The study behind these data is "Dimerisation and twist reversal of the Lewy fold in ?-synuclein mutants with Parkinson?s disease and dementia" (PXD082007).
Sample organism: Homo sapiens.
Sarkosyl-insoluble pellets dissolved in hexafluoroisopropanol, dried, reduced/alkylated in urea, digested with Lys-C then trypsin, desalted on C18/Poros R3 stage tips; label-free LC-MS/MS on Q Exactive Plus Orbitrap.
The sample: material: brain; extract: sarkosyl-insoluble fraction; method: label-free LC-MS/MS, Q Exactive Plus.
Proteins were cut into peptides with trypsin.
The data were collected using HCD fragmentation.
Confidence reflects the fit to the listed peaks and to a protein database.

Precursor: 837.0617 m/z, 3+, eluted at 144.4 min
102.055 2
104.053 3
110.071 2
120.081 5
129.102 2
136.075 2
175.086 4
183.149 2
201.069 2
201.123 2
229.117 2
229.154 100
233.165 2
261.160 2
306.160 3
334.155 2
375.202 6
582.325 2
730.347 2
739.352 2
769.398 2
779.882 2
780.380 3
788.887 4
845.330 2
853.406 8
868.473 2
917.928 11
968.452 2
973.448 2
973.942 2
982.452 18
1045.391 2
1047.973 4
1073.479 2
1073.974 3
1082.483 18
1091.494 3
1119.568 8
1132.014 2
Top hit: LFNISGHVNHPC(+57.02)TVEEEMSVPL
ID confidence: 0.99
Calculated mass: 2508.1777 Da
Precursor error: -5.8 ppm
Explained intensity: 89%
Backbone bonds with an ion: 13 of 21
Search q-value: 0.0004
Organism: Homo sapiens
Fragment annotation:
Imm-E: 102.055
Imm-M: 104.053
Imm-H: 110.071
Imm-F: 120.081
internal IS: 201.123
internal VE: 229.117
y2: 229.154
a2: 233.165
b2: 261.160
b3: 375.202
b13-H2O^2: 730.347
b13^2: 739.352
b7: 769.398
b14-H2O^2: 779.882
b14-NH3^2: 780.380
b14^2: 788.887
b15^2: 853.406
b8: 868.473
b16^2: 917.928
b17-H2O^2: 973.448
b17-NH3^2: 973.942
b17^2: 982.452
b18^2: 1047.973
b19-H2O^2: 1082.483
b19^2: 1091.494
b10: 1119.568
b20-H2O^2: 1132.014